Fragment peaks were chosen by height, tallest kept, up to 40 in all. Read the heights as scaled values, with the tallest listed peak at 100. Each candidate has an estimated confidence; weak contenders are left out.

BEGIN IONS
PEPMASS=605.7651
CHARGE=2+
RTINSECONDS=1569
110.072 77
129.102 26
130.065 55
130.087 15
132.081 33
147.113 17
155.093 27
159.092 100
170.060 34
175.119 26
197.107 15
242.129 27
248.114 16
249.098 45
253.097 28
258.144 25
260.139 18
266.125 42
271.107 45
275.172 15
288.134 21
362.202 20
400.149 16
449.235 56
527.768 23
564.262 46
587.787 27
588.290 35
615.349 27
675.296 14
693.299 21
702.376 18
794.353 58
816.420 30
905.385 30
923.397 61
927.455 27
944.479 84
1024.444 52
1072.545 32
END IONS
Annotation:
| m/z | ion |
|---|---|
| 147.113 | y1 +K |
| 275.172 | y2 +Q |
| 362.202 | y3 +S |
| 449.235 | y4 +S |
| 564.262 | y5 +D |
| 693.299 | y6 +Q[Deamidated] |
| 794.353 | y7 +T |
| 923.397 | y8 +E |
| 1024.444 | y9 +T |
| 288.134 | b2 +WT |
| 129.102 | y1-H2O |
| 130.087 | y1-NH3 |
| 258.144 | y2-NH3 |
| 675.296 | y6-H2O |
| 905.385 | y8-H2O |
| 260.139 | a2 |
| 159.092 | immonium W |
Best candidate: WTETQ[Deamidated]DSSQK - 0.99
Modified residues: deamidation on Q5
Formula: C50H75N13O22
Calculated mass: 1209.5150 Da
Species: Homo sapiens
Order not fixed by the main ion series: none
Likely also present: HQQNSPTLER, 2+, precursor 605.30. Ions: y1 175.119, b2 266.125, y5 615.349, y6 702.376, y7 816.420, y8 944.479, y9 1072.545

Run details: The sample analysed here came from Homo sapiens. Digested with trypsin. Fragmentation used: HCD.